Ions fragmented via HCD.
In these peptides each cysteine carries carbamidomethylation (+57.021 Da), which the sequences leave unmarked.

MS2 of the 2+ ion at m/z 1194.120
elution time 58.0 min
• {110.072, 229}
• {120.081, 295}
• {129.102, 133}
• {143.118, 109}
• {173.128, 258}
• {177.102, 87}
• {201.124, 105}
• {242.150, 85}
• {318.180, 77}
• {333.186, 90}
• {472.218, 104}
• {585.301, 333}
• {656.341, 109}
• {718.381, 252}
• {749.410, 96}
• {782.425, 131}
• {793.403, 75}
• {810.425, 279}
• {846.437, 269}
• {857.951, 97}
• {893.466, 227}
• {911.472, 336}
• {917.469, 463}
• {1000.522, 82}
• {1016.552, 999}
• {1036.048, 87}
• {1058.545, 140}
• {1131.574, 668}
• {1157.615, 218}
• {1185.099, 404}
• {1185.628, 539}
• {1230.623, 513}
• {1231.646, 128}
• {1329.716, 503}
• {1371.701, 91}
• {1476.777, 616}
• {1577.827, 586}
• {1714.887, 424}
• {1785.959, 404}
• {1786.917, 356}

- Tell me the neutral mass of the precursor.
  That works out to 2386.225 Da: (m/z − 1.00728) × 2.

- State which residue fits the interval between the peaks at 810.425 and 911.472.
  The observed gap, 101.047, agrees with the residue mass of threonine (T), 101.048.

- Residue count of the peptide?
  It has 23 residues.

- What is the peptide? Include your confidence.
  GFIANVAHTFVVDVAQGTQVTGR 99%

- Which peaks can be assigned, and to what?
  - y10, 1016.552
- y11, 1131.574
- y14, 1476.777
- y15, 1577.827
- parent-NH3 2+, 1185.628
- y12, 1230.623
- y13, 1329.716
- y9, 917.469
- y16, 1714.887
- parent-H2O 2+, 1185.099
- y17, 1785.959
- b9, 911.472
- b6-NH3, 585.301
- imm(F), 120.081
- b8, 810.425
- y8, 846.437
- int VT-CO, 173.128
- y7, 718.381
- imm(H), 110.072
- y17 2+, 893.466
- b11, 1157.615
- b10, 1058.545
- a8, 782.425
- b7-NH3, 656.341
- int VT, 201.124
- y16 2+, 857.951
- b13, 1371.701
- y3, 333.186
- a2, 177.102
- b3, 318.180
- b8-NH3, 793.403